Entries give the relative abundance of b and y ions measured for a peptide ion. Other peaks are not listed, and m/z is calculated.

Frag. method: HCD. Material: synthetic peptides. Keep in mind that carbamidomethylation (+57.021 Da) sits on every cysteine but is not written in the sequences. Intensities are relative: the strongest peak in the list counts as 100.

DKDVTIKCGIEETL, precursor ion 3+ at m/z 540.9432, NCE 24
132.102, 95 = y1
233.150, 55 = y2
244.129, 5 = b2
359.156, 6 = b3
362.192, 3 = y3
458.225, 17 = b4
475.237, 25 = y8^2
491.235, 16 = y4
509.255, 3 = b9^2
531.779, 30 = y9^2
559.272, 12 = b5
565.797, 22 = b10^2
630.319, 37 = b11^2
672.356, 34 = b6
694.840, 100 = b12^2
745.364, 76 = b13^2
821.371, 6 = y7
949.466, 18 = y8

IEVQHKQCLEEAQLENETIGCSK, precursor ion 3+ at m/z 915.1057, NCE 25
147.113, 5 = y1
234.145, 19 = y2
243.134, 24 = b2
342.202, 8 = b3
394.175, 11 = y3
451.197, 62 = y4
470.261, 4 = b4
512.256, 5 = b8^2
564.281, 18 = y5
568.798, 10 = b9^2
607.320, 7 = b5
633.319, 22 = b10^2
639.803, 5 = y11^2
665.329, 29 = y6
675.322, 5 = y12^2
697.840, 40 = b11^2
733.359, 53 = b12^2
735.415, 4 = b6
794.371, 17 = y7
797.388, 100 = b13^2
853.930, 86 = b14^2
863.473, 4 = b7
908.414, 49 = y8
918.451, 44 = b15^2
975.473, 13 = b16^2
1023.504, 4 = b8
1037.457, 87 = y9
1039.994, 22 = b17^2
1068.999, 7 = y18^2
1090.518, 16 = b18^2
1136.588, 6 = b9
1137.528, 11 = y19^2
1147.060, 35 = b19^2
1150.541, 67 = y10
1175.571, 13 = b20^2
1201.557, 9 = y20^2
1251.092, 7 = y21^2
1255.586, 10 = b21^2
1265.631, 8 = b10
1278.599, 27 = y11
1299.102, 4 = b22^2
1349.637, 19 = y12
1394.673, 5 = b11
1465.710, 9 = b12
1478.679, 10 = y13
1607.722, 4 = y14

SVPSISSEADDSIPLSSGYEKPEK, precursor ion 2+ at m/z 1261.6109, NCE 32
147.113, 3 = y1
187.108, 3 = b2
284.160, 2 = b3
371.193, 3 = b4
373.208, 32 = y3
484.277, 1 = b5
501.303, 16 = y4
630.346, 5 = y5
793.409, 3 = y6
850.430, 8 = y7
937.463, 10 = y8
976.460, 2 = y18^2
1019.976, 3 = y19^2
1024.495, 17 = y9
1076.518, 3 = y20^2
1120.034, 2 = y21^2
1137.579, 4 = y10
1168.561, 32 = y22^2
1175.506, 2 = b12
1234.631, 100 = y11
1347.715, 7 = y12
1434.747, 11 = y13
1549.774, 9 = y14
1664.801, 7 = y15
1735.839, 7 = y16
1864.881, 2 = y17
1951.913, 3 = y18

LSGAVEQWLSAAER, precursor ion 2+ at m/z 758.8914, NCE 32
175.119, 64 = y1
201.123, 37 = b2
258.145, 17 = b3
329.182, 100 = b4
446.236, 16 = y4
533.268, 48 = y5
545.270, 18 = y9^2
646.352, 47 = y6
832.431, 65 = y7
1071.547, 15 = b10
1089.532, 77 = y9
1188.601, 43 = y10
1316.659, 18 = y12

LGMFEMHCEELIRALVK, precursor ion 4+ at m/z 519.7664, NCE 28
147.113, 7 = y1
171.113, 9 = b2
246.181, 2 = y2
302.153, 1 = b3
406.789, 2 = y7^2
449.222, 1 = b4
456.587, 1 = y11^3
471.311, 2 = y8^2
500.267, 5 = y12^3
535.832, 1 = y9^2
543.281, 4 = y13^3
586.404, 1 = y5
592.304, 40 = y14^3
615.847, 8 = y10^2
635.984, 33 = y15^3
643.984, 1 = b16^3
654.991, 100 = y16^3
684.377, 14 = y11^2
699.488, 1 = y6
749.897, 12 = y12^2
812.572, 1 = y7
814.418, 13 = y13^2
859.397, 6 = b14^2
887.953, 18 = y14^2
915.939, 1 = b15^2
1070.657, 1 = y9
1230.688, 1 = y10

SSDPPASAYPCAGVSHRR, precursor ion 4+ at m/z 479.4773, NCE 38
175.071, 5 = b2
175.119, 22 = y1
290.098, 5 = b3
347.179, 12 = y9^3
356.204, 3 = y6^2
387.151, 5 = b4
391.723, 15 = y7^2
454.223, 1 = y12^3
468.279, 1 = y3
471.738, 29 = y8^2
484.204, 4 = b5
520.264, 100 = y9^2
555.241, 3 = b6
555.311, 4 = y4
601.796, 13 = y10^2
637.315, 5 = y11^2
642.273, 6 = b7
680.831, 9 = y12^2
711.401, 2 = y6
713.310, 22 = b8
716.349, 9 = y13^2
764.875, 6 = y14^2
782.438, 4 = y7
876.373, 1 = b9
942.469, 2 = y8
1039.521, 4 = y9

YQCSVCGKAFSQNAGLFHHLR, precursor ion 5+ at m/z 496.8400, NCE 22
175.119, 3 = y1
281.664, 4 = y4^2
288.203, 2 = y2
292.129, 14 = b2
317.515, 2 = y8^3
355.198, 11 = y5^2
355.530, 3 = y9^3
411.740, 6 = y6^2
425.262, 8 = y3
427.227, 2 = y11^3
440.251, 100 = y7^2
452.160, 4 = b3
475.770, 49 = y8^2
527.726, 6 = b9^2
532.791, 60 = y9^2
539.192, 16 = b4
561.634, 6 = y15^3
562.321, 9 = y4
601.260, 9 = b10^2
614.978, 29 = y16^3
638.260, 7 = b5
640.336, 3 = y11^2
644.776, 14 = b11^2
648.000, 2 = y17^3
708.805, 12 = b12^2
765.827, 8 = b13^2
798.291, 2 = b6
879.495, 2 = y7

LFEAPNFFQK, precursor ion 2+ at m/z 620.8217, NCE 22
147.113, 7 = y1
261.160, 89 = b2
275.171, 4 = y2
390.202, 40 = b3
390.706, 9 = y6^2
422.240, 7 = y3
426.224, 2 = y7^2
461.239, 34 = b4
490.745, 7 = y8^2
558.292, 1 = b5
564.280, 20 = y9^2
569.308, 2 = y4
672.335, 1 = b6
683.351, 2 = y5
780.404, 91 = y6
819.404, 2 = b7
851.441, 52 = y7
966.472, 2 = b8
980.484, 100 = y8
1094.531, 4 = b9
1127.552, 8 = y9